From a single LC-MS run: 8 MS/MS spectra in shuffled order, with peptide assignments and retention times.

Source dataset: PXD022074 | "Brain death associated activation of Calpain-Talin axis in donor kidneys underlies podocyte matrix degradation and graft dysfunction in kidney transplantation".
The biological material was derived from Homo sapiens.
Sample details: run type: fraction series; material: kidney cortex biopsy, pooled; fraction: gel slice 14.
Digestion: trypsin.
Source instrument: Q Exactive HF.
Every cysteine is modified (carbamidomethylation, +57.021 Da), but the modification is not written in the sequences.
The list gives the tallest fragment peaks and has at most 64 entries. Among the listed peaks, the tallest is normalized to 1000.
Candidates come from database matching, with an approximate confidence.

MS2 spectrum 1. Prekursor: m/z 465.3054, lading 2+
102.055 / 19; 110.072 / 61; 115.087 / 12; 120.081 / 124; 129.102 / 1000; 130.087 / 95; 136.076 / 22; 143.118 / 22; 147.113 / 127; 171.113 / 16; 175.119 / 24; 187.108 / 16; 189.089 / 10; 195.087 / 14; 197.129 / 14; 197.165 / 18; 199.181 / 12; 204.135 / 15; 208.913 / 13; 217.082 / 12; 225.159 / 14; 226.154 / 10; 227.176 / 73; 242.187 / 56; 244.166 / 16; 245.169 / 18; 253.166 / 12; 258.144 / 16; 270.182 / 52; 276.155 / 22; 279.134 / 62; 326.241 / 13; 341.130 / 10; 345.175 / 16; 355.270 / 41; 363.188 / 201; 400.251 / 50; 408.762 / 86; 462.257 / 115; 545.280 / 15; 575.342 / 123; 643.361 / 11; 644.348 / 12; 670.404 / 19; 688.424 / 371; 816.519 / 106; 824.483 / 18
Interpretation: IKLLVSEK, probability 99%
Peak assignments:
m/z 102.055: Imm-E
m/z 129.102: y1-H2O
m/z 130.087: y1-NH3
m/z 147.113: y1
m/z 187.108: int. VS
m/z 189.089: int. SE-CO
m/z 199.181: int. LL-CO
m/z 217.082: int. SE
m/z 225.159: b2-NH3
m/z 227.176: int. LL
m/z 242.187: b2
m/z 258.144: y2-H2O
m/z 276.155: y2
m/z 326.241: int. LLV
m/z 345.175: y3-H2O
m/z 355.270: b3
m/z 363.188: y3
m/z 400.251: y7-NH3²⁺
m/z 408.762: y7²⁺
m/z 462.257: y4
m/z 575.342: y5
m/z 688.424: y6
m/z 816.519: y7
Elution time: 33.2 minutes

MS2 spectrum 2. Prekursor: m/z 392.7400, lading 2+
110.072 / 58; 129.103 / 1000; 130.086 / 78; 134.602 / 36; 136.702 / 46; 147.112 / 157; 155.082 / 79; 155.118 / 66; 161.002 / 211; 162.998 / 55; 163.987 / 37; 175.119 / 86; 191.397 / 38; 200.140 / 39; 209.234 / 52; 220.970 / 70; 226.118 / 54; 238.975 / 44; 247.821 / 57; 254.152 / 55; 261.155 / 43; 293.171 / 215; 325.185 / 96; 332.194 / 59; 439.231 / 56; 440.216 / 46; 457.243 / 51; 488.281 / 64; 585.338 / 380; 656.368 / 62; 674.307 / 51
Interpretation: KAPGVANK, probability 90%
Peak assignments:
m/z 129.103: y1-H2O
m/z 130.086: y1-NH3
m/z 147.112: y1
m/z 200.140: b2
m/z 226.118: int. APG
m/z 254.152: b6-NH3²⁺
m/z 261.155: y2
m/z 293.171: y6²⁺
m/z 325.185: int. APGV
m/z 332.194: y3
m/z 439.231: int. PGVAN
m/z 488.281: y5
m/z 585.338: y6
m/z 656.368: y7
Elution time: 18.6 minutes

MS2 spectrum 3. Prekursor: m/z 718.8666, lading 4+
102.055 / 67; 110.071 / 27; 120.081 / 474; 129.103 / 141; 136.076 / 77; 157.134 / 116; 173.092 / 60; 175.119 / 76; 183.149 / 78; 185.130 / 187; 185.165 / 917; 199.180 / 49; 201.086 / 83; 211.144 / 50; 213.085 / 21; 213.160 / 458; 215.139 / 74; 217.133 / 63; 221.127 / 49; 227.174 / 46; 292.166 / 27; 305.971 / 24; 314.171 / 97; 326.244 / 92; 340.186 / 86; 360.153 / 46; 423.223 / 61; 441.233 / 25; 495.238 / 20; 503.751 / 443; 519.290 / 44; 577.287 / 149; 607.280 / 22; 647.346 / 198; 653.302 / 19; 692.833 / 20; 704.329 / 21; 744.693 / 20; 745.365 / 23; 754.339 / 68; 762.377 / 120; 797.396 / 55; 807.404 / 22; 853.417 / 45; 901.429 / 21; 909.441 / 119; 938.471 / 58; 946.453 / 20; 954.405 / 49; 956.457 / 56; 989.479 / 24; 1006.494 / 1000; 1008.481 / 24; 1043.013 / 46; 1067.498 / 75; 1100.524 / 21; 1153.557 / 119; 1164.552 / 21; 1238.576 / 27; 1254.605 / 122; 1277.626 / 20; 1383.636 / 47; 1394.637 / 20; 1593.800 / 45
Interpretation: VILAEFDYKAEPLETFPFDQSKER, probability 99%
Peak assignments:
m/z 102.055: Imm-E
m/z 120.081: Imm-F
m/z 136.076: Imm-Y
m/z 157.134: int. LA-CO
m/z 173.092: int. AE-CO
m/z 175.119: y1
m/z 183.149: int. PL-CO
m/z 185.130: int. LA
m/z 185.165: a2
m/z 199.180: int. IL-CO
m/z 201.086: int. AE
m/z 211.144: int. PL
m/z 213.160: b2
m/z 227.174: int. IL
m/z 292.166: int. YK
m/z 314.171: int. LAE
m/z 326.244: b3
m/z 340.186: int. EPL
m/z 360.153: int. PFD
m/z 441.233: int. PLET
m/z 495.238: y8-NH3²⁺
m/z 503.751: y8²⁺
m/z 519.290: y4
m/z 577.287: y9²⁺
m/z 647.346: y5
m/z 762.377: y6
m/z 797.396: y13²⁺
m/z 853.417: y14-NH3²⁺
m/z 909.441: y7
m/z 989.479: y8-NH3
m/z 1006.494: y8
m/z 1043.013: y17²⁺
m/z 1100.524: y18²⁺
m/z 1153.557: y9
m/z 1238.576: y20²⁺
m/z 1254.605: y10
m/z 1383.636: y11
m/z 1593.800: y13
Elution time: 60.4 minutes

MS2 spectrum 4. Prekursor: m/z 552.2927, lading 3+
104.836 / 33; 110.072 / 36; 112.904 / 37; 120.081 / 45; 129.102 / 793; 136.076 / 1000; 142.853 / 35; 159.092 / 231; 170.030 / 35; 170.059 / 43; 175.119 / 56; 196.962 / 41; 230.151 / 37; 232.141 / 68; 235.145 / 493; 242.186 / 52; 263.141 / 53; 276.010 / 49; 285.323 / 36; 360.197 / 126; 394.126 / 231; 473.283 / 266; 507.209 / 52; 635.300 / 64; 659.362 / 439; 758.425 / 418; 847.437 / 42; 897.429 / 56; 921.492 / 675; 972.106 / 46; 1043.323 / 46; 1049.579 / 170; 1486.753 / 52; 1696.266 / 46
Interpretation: VYDDLKYVWLQGR, probability 99%
Peak assignments:
m/z 136.076: Imm-Y
m/z 159.092: Imm-W
m/z 175.119: y1
m/z 232.141: y2
m/z 235.145: a2
m/z 242.186: int. LK
m/z 263.141: b2
m/z 360.197: y3
m/z 394.126: int. YDD
m/z 473.283: y4
m/z 507.209: int. YDDL
m/z 659.362: y5
m/z 758.425: y6
m/z 897.429: b7
m/z 921.492: y7
m/z 1049.579: y8
Elution time: 54.3 minutes

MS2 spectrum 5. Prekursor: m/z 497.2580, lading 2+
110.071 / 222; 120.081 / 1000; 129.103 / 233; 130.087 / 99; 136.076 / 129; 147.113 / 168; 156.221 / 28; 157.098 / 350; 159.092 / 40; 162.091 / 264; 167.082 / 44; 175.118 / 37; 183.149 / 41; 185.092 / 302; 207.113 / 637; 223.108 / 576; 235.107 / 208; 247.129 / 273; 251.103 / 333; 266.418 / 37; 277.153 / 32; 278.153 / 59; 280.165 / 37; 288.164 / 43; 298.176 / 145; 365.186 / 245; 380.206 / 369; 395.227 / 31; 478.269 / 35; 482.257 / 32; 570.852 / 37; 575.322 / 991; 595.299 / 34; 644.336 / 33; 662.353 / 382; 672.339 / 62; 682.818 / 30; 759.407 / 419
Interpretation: FSPSPLSMK, probability 99%
Peak assignments:
m/z 120.081: Imm-F
m/z 129.103: y1-H2O
m/z 130.087: y1-NH3
m/z 147.113: y1
m/z 157.098: int. SP-CO
m/z 167.082: int. SP-H2O
m/z 185.092: int. SP
m/z 207.113: a2
m/z 235.107: b2
m/z 278.153: y2
m/z 280.165: int. SPL-H2O
m/z 288.164: y5²⁺
m/z 298.176: int. SPL
m/z 365.186: y3
m/z 380.206: y7²⁺
m/z 395.227: int. PSPL
m/z 478.269: y4
m/z 482.257: int. PSPLS
m/z 575.322: y5
m/z 662.353: y6
m/z 759.407: y7
Elution time: 41.8 minutes

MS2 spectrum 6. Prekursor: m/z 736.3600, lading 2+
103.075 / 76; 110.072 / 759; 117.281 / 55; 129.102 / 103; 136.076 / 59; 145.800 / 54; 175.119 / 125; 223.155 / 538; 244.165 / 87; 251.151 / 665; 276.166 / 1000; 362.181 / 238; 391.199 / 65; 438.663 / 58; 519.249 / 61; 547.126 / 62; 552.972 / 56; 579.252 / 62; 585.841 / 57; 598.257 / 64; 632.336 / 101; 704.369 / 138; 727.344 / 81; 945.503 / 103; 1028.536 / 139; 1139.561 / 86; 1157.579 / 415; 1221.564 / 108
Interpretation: HLEM(+15.99)AEILGADTR, probability 90%
Peak assignments:
m/z 110.072: Imm-H
m/z 175.119: y1
m/z 223.155: a2
m/z 251.151: b2
m/z 276.166: y2
m/z 362.181: b3-H2O
m/z 391.199: y3
m/z 519.249: y5
m/z 598.257: b5
m/z 632.336: y6
m/z 704.369: parent-CH4SO²⁺
m/z 945.503: y9
m/z 1028.536: y10-CH4SO
m/z 1157.579: y11-CH4SO
m/z 1221.564: y11
Elution time: 37.0 minutes

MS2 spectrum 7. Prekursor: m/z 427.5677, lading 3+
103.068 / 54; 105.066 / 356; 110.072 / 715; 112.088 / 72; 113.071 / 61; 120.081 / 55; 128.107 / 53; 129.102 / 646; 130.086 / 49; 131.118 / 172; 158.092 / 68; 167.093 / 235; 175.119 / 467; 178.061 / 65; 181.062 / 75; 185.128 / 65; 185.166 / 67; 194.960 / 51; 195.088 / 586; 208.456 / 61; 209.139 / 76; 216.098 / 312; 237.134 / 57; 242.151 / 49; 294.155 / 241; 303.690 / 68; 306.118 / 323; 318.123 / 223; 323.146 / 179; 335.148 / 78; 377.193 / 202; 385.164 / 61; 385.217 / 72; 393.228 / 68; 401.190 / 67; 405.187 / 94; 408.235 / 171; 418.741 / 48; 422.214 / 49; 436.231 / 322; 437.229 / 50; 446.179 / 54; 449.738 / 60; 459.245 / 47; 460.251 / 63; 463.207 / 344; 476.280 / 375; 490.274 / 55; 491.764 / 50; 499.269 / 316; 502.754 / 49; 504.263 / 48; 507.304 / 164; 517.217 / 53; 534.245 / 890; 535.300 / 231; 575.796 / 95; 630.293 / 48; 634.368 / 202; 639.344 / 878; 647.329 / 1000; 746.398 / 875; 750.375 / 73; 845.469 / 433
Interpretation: LQGHVVLAQCR, probability 99%
Peak assignments:
m/z 110.072: Imm-H
m/z 112.088: Imm-R-NH3
m/z 158.092: y1-NH3
m/z 167.093: int. GH-CO
m/z 175.119: y1
m/z 185.128: int. LA
m/z 195.088: int. GH
m/z 209.139: int. HV-CO
m/z 237.134: int. HV
m/z 242.151: b2
m/z 294.155: int. GHV
m/z 318.123: y2-NH3
m/z 323.146: int. QGH
m/z 335.148: y2
m/z 408.235: a4
m/z 422.214: int. QGHV
m/z 436.231: b4
m/z 446.179: y3-NH3
m/z 463.207: y3
m/z 491.764: y8²⁺
m/z 507.304: a5
m/z 517.217: y4-NH3
m/z 534.245: y4
m/z 535.300: b5
m/z 575.796: y10-NH3²⁺
m/z 634.368: b6
m/z 647.329: y5
m/z 746.398: y6
m/z 845.469: y7
Elution time: 28.4 minutes

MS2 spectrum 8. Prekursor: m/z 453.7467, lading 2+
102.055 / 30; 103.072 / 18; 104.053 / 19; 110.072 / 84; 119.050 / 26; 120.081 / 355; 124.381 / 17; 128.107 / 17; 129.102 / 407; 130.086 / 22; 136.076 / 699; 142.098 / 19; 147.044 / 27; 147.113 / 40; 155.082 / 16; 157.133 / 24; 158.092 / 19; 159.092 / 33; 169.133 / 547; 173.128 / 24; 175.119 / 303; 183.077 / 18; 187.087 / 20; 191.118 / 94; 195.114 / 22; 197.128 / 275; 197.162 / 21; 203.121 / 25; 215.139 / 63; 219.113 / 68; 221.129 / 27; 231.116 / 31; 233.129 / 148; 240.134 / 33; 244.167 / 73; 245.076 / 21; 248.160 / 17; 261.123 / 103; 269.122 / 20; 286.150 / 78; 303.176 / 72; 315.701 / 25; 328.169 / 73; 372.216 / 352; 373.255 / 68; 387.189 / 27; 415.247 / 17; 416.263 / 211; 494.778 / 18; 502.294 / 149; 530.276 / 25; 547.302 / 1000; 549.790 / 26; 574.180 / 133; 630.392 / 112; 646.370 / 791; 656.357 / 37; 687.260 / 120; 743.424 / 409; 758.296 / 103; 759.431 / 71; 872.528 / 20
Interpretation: YPVMIQR, probability 99%
Peak assignments:
m/z 104.053: Imm-M
m/z 136.076: Imm-Y
m/z 158.092: y1-NH3
m/z 169.133: int. PV-CO
m/z 175.119: y1
m/z 197.128: int. PV
m/z 203.121: int. VM-CO
m/z 231.116: int. VM
m/z 233.129: a2
m/z 261.123: b2
m/z 286.150: y2-NH3
m/z 303.176: y2
m/z 328.169: int. PVM
m/z 372.216: y6²⁺
m/z 416.263: y3
m/z 530.276: y4-NH3
m/z 547.302: y4
m/z 646.370: y5
m/z 743.424: y6
Elution time: 37.1 minutes